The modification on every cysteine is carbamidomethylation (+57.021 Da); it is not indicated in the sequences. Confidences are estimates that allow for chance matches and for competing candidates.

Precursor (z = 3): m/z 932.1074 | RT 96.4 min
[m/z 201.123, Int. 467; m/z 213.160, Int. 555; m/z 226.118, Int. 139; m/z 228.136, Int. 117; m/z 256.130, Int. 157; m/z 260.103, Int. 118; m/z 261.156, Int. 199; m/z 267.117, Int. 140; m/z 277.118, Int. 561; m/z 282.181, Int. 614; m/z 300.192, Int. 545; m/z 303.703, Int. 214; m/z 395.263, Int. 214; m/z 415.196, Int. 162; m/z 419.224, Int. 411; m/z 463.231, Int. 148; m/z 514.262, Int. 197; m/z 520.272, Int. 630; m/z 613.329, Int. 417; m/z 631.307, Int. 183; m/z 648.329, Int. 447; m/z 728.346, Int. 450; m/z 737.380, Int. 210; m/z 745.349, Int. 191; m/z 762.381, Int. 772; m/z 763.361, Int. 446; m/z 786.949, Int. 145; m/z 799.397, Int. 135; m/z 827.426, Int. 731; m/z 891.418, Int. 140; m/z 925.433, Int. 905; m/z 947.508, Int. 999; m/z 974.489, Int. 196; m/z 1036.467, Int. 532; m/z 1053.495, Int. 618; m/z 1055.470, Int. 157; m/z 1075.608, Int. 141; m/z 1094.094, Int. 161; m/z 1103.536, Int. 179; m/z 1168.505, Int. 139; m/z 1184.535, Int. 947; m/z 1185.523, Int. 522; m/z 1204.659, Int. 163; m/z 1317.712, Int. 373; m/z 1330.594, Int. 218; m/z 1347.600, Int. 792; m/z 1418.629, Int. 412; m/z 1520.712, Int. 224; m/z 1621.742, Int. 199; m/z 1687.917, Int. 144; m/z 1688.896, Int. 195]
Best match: GNKDVVDVFEATTAYMQYNQTGTNK
Confidence: confident
Calculated mass: 2793.2916 Da
Precursor mass error: +3.1 ppm
Share of listed intensity explained: 52%
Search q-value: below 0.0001
Measured neutral mass: 2793.300 Da
Assignments: y2 at 261.16 | internal-FE at 277.12 | b4 at 415.20 | y4 at 419.22 | b5 at 514.26 | y5 at 520.27 | b6 at 613.33 | y6-NH3 at 631.31 | y6 at 648.33 | y7-NH3 at 745.35 | y7 at 762.38 | b8 at 827.43 | y8 at 925.43 | b9 at 974.49 | y9-NH3 at 1036.47 | y9 at 1053.50 | b10 at 1103.54 | y10 at 1184.54 | y11 at 1347.60 | y12 at 1418.63

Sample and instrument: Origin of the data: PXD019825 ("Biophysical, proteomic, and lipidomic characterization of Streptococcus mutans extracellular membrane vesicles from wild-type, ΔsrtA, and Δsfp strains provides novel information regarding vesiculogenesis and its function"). Sample origin: Streptococcus mutans serotype C. The sample: material: cytoplasmic membrane; medium: Terleckyj defined medium; genotype: sfp deletion. Digest: trypsin. The mass spectrometer was Q Exactive HF.